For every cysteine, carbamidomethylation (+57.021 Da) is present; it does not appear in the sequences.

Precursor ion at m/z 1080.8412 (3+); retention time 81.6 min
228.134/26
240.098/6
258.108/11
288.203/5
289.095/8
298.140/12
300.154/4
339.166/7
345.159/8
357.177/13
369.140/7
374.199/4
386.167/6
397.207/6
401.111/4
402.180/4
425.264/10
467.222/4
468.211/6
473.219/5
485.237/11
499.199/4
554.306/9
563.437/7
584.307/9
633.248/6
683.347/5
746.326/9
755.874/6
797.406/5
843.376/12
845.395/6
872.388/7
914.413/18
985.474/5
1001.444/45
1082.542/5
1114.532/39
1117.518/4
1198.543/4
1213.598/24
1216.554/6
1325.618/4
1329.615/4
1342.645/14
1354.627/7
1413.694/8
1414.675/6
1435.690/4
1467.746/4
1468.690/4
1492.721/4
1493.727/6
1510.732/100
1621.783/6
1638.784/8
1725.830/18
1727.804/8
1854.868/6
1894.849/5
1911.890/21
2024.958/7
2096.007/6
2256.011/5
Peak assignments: {"y2": 288.203, "y3": 425.264, "y4": 554.306, "y5": 683.347, "y6": 843.376, "y7": 914.413, "y8": 1001.444, "y9": 1114.532, "y10": 1213.598, "y11": 1342.645, "y12": 1413.694, "y13": 1510.732, "y13^2+": 755.874, "y14": 1638.784, "y15": 1725.830, "y16": 1854.868, "y17": 1911.890, "y18": 2024.958, "y19": 2096.007, "y20": 2256.011, "b2": 228.134, "b3": 357.177, "b4": 485.237, "b5": 584.307, "b8": 872.388, "b9": 985.474, "b11": 1216.554, "b12": 1329.615, "y11-17": 1325.618, "y13-18": 1492.721, "y13-17": 1493.727, "y14-17": 1621.783, "y17-17": 1894.849, "b3-18": 339.166, "b4-18": 467.222, "b4-17": 468.211, "b11-18": 1198.543, "internal QE-18": 240.098, "internal QE": 258.108, "internal CGA": 289.095, "internal PAE": 298.140, "internal LGE": 300.154, "internal ALC": 345.159, "internal QEQ": 386.167, "internal PAEV": 397.207, "internal CGAL": 402.180}
Top candidate: VQEQVCGALCALGESQPAEVLSACEEHLR
Conf.: almost certain
Alternatives: n/a
Mods: only the fixed ones; Molecular formula: C133H218N40O48S3; Matched intensity: 85%; Bonds covered: 24 of 28; Measured neutral mass: 3239.502 Da; Order not fixed by the main ion series: V1-Q2, C6-A8, L28-R29

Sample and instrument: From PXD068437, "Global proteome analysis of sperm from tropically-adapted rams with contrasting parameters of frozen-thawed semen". Source organism: Ovis aries. Conditions of this sample: strain: hair sheep. enzyme=trypsin. The peptides were measured on Q Exactive Plus.